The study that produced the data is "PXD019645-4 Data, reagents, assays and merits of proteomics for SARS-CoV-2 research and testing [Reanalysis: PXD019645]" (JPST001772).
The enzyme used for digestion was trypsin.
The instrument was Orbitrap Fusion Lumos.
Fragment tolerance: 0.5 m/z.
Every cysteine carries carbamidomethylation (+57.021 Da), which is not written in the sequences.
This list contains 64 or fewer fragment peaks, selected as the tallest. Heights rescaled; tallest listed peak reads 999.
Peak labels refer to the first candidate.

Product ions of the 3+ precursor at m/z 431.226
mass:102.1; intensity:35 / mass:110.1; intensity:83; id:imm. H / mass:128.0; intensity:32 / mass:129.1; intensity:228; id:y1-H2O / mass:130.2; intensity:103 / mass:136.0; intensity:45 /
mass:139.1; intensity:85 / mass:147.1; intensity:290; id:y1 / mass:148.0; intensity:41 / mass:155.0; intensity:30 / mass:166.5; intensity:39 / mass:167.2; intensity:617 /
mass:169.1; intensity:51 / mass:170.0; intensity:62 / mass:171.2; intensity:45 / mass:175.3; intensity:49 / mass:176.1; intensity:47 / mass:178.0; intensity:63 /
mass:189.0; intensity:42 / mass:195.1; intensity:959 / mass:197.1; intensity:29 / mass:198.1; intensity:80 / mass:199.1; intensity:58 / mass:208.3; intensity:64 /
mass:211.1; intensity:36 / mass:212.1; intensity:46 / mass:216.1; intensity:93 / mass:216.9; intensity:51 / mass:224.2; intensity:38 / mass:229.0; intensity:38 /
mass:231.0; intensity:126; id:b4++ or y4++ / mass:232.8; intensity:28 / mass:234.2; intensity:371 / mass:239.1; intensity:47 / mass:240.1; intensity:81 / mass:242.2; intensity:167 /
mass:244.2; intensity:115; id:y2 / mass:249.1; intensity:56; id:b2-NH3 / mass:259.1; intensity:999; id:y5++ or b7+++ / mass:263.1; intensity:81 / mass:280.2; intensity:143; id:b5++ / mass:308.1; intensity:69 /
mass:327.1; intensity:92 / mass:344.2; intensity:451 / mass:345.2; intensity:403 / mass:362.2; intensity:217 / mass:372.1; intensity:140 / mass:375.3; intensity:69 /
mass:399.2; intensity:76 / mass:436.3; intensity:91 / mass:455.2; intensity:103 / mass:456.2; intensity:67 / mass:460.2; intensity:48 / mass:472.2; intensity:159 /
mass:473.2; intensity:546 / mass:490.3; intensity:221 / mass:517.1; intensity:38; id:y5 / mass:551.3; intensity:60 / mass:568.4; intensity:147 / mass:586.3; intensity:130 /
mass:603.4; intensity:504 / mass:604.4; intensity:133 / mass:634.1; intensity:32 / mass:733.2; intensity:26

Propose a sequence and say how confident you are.
1. KHPPVESGDTPK 0.99

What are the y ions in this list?
y1, y2 and y5.

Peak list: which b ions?
b5.

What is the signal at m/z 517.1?
The peak at m/z 517.1 is assigned to y5, which represents the last 5 residues (GDTPK), charge 1+.

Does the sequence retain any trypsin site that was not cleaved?
The missed-cleavage count is 1, with no cut after K1.